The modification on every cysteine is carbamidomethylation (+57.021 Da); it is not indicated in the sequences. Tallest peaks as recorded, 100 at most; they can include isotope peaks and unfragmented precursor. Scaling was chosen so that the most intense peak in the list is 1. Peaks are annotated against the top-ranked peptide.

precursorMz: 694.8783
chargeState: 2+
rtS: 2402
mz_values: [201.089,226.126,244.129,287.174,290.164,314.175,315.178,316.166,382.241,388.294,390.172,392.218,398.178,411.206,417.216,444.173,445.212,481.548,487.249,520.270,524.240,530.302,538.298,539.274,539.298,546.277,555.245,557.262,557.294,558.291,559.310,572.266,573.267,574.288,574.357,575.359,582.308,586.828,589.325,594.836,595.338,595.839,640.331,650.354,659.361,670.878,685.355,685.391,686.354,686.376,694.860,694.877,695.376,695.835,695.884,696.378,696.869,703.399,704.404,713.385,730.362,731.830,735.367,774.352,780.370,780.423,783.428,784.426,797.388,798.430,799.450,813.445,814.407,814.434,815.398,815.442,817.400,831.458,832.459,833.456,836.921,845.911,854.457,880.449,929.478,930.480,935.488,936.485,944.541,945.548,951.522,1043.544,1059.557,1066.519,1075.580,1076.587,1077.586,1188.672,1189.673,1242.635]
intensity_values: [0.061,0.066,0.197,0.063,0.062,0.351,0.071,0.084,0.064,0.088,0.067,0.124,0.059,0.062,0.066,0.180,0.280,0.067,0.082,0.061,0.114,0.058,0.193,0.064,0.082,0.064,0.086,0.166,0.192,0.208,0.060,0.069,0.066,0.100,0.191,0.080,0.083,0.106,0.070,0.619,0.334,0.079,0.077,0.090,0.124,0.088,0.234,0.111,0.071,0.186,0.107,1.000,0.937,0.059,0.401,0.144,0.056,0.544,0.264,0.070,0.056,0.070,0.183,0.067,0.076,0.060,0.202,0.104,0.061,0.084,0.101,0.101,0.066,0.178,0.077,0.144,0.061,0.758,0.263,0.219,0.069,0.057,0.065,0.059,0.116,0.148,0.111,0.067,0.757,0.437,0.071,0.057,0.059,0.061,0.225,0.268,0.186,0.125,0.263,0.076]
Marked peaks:
201.089: b2
244.129: int(DK)
314.175: b3
315.178: b3 isotope
388.294: y3
417.216: a4
444.173: int(QEAD)
445.212: b4
530.302: a5
538.298: y9^2
558.291: b5
574.357: y5
575.359: y5 isotope
594.836: y10^2
595.338: y10^2 isotope
595.839: y10^2 2nd isotope
650.354: y11-18^2
659.361: y11^2
685.391: y6-18
686.376: p-17^2
694.877: p^2
695.376: p^2 isotope
695.884: p^2 2nd isotope
703.399: y6
704.404: y6 isotope
797.388: b7-18
813.445: y7-18
814.434: y7-17
815.398: b7
815.442: y7-17 isotope
831.458: y7
832.459: y7 isotope
833.456: y7 2nd isotope
944.541: y8
945.548: y8 isotope
1075.580: y9
1076.587: y9 isotope
1077.586: y9 2nd isotope
1188.672: y10
1242.635: b11
Sequence: AELMLQEADKIK (confidence 99%)
Monoisotopic mass: 1387.7381 Da | Precursor error: +2.8 ppm | Explained intensity: 66% | Order not fixed by the main ion series: A8-D9, K10-I11

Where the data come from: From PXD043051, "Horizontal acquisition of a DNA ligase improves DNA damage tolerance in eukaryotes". Taxonomy: Adineta vaga. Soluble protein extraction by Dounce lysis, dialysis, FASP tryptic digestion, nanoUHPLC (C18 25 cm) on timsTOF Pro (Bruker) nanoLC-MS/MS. Recorded for this sample: material: whole animal soluble protein extract. Cleavage enzyme: trypsin. Tandem mass spectra were obtained on timsTOF Pro.